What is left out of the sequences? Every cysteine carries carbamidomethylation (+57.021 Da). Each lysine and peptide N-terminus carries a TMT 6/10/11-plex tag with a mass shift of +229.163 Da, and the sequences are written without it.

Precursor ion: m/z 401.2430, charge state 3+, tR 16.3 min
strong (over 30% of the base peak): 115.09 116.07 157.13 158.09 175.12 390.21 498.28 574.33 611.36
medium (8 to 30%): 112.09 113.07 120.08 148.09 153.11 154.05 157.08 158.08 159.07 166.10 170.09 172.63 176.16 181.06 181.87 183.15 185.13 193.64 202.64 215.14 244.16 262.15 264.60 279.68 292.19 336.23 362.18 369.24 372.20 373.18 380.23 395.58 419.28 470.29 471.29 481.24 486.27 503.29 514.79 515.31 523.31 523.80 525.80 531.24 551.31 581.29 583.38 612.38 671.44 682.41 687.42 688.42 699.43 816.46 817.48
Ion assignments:
- 175.12: y1
- 262.15: y2
- 390.21: y3
- 503.29: y4
- 574.33: y5
- 687.42: y6
- 816.46: y7
- 193.64: b1(2+)
- 515.31: b2
- 699.43: b4
- 158.09: y1-NH3
- 372.20: y3-H2O
- 373.18: y3-NH3
- 486.27: y4-NH3
- 498.28: b2-NH3
- 611.36: b3-NH3
- 682.41: b4-NH3
- 671.44: a4
- 157.13: int. LA-CO
- 185.13: int. LA
- 112.09: imm R-NH3
Assignment: RELAIQSR - almost certain, 99%
Intensity explained: 49%; Bonds covered: 7 of 7; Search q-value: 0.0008; Protein: ABC transmembrane type-1 domain-containing protein (HaLaN_32481, A0A6A0AK04); Residues: 127-134

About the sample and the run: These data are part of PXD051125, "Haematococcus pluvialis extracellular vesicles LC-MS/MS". Sample details: organism: Haematococcus pluvialis; material: extracellular vesicles from culture medium; treatment: high light (350 µmol/m2/s) and sodium acetate (45 mM) stress; extract: exosome protein extraction kit, tryptic peptides; method: TMT labelling, HPLC fractionation, LC-MS/MS. For digestion, trypsin was used.